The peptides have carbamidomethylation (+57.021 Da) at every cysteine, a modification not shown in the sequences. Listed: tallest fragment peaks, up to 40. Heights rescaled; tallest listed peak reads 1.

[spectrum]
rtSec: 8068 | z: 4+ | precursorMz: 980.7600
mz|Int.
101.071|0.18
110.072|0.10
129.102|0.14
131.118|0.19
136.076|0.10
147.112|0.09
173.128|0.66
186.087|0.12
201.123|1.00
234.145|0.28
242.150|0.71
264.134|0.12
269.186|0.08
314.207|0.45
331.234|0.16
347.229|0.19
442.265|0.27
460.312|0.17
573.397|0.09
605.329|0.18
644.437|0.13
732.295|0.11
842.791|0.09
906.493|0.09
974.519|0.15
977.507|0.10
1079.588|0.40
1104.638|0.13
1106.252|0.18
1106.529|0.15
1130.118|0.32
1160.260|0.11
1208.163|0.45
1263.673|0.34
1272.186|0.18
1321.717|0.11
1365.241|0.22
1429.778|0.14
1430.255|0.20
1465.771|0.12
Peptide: SLLQYGGSANAESVQGVTPLHLAAQEGHTEMVALLLSK (prob. 99%)
Molecular formula: C171H279N47O56S
Monoisotopic mass: 3919.0150 Da
Precursor mass error: -1.0 ppm
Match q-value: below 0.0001
Source protein: Ankyrin-1 (Ank1, Q02357)
Location: 616-653
Observed mass: 3919.011 Da
Explained peaks: 101.071 = immonium Q | 110.072 = immonium H | 129.102 = y1-H2O | 136.076 = immonium Y | 147.112 = y1 | 173.128 = a2 | 186.087 = int AN | 201.123 = b2 | 234.145 = y2 | 242.150 = int LQ | 314.207 = b3 | 347.229 = y3 | 442.265 = b4 | 460.312 = y4 | 573.397 = y5 | 605.329 = b5 | 644.437 = y6 | 974.519 = y18^2 | 1079.588 = y20^2 | 1104.638 = y10 | 1130.118 = y21^2 | 1160.260 = y34^3 | 1208.163 = y23^2 | 1263.673 = y24-NH3^2 | 1272.186 = y24^2 | 1321.717 = y25^2 | 1365.241 = y26^2

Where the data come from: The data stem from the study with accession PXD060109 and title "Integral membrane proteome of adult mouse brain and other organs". The specimen is from Mus musculus. Experimental condition: genotype: wild type; material: lung; extract: integral membrane fraction (carbonate-extracted); time: adult. Enzymatic digestion was performed using trypsin.